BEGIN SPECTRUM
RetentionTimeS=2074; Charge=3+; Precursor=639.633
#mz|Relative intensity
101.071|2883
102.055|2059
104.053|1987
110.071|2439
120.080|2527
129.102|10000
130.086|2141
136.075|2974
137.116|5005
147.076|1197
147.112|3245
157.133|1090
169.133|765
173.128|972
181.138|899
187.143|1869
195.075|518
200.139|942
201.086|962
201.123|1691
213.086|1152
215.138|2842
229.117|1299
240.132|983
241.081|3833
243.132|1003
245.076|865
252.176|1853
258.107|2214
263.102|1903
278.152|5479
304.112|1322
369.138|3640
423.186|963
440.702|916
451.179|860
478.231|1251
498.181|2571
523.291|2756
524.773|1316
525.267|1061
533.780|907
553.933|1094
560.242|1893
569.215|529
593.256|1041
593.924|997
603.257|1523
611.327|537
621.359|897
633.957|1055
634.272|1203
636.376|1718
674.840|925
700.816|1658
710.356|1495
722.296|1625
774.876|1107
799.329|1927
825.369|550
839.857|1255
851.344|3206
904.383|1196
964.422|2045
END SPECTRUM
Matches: {"(pyro)-QEQEAKQKLEEDAEMK": 0.99}
Mods: cyclisation to pyroglutamate on the N-terminus
Elemental formula: C79H129N21O32S
Calculated monoisotopic mass: 1915.8833 Da
Share of listed intensity explained: 49%
Bond coverage: 12 of 15
Species: Homo sapiens
Neutral mass: 1915.877 Da
Order taken from the database: Q1-E2, K6-Q7, A13-E14
What each peak is: [(101.071, "imm. Q"), (102.055, "imm. E"), (104.053, "imm. M"), (129.102, "y1-H2O"), (130.086, "y1-NH3"), (147.112, "y1"), (213.086, "a2"), (241.081, "b2"), (278.152, "y2"), (369.138, "b3"), (478.231, "y4"), (498.181, "b4"), (524.773, "b9-H2O^2"), (525.267, "b9-NH3^2"), (533.780, "b9^2"), (569.215, "b5"), (593.256, "y5"), (633.957, "p-NH3^3"), (674.840, "y11^2"), (710.356, "y12^2"), (722.296, "y6"), (774.876, "y13^2"), (825.369, "b7"), (851.344, "y7"), (964.422, "y8")]

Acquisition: Sampled organism(s): Homo sapiens. Experimental condition: material: cell lysate; method: SILAC, Q Exactive; silac pair: MCF-10A vs MCF-7. Proteins were proteolysed with trypsin. The experiment used HCD for fragmentation.